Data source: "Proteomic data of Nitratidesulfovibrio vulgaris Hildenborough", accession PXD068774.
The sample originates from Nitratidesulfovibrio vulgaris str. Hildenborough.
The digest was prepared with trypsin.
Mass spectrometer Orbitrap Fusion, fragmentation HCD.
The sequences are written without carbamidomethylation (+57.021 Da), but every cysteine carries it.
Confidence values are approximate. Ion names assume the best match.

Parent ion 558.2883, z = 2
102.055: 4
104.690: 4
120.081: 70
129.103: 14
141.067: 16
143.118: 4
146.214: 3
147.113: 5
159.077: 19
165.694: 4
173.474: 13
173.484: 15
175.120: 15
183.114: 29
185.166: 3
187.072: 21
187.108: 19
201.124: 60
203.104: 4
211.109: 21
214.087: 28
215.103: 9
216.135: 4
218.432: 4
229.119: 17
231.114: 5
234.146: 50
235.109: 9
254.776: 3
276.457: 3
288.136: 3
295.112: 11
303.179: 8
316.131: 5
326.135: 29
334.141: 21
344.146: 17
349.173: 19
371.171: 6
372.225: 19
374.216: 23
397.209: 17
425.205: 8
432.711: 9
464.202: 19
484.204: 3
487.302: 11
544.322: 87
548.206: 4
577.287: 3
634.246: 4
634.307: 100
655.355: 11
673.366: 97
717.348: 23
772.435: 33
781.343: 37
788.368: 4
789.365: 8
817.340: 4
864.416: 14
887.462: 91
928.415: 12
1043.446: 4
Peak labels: 175.12 (y1+ +R); 303.18 (y2+ +Q); 374.22 (y3+ +A); 487.30 (y4+ +L); 544.32 (y5+ +G); 673.37 (y6+ +E); 772.44 (y7+ +V); 887.46 (y8+ +D); 229.12 (b2+ +EV); 344.15 (b3+ +D); 655.36 (y6-H2O+); 211.11 (b2-H2O+); 326.14 (b3-H2O+); 425.21 (b4-H2O+); 102.06 (a1+); 201.12 (a2+); 187.11 (internal VD-CO); 215.10 (internal VD)
Sequences that fit:
1) EVDVEGLAQR, high
PTMs: none
Theoretical neutral mass: 1114.5619 Da
Mass error: +0.2 ppm
Matched intensity: 45%
From protein: SUF system FeS assembly ATPase SufC, putative (DVU_1022, Q72DA7)
Residues: 107-116
Likely also present: ADFM(+15.99)GLDDSK [z=2] - 147.11 (y1+); 187.07 (b2+); 234.15 (y2+); 334.14 (b3+); 349.17 (y3+); 464.20 (y4+); 577.29 (y5+); 634.31 (y6+); 781.34 (y7+); 928.42 (y8+); 1043.45 (y9+)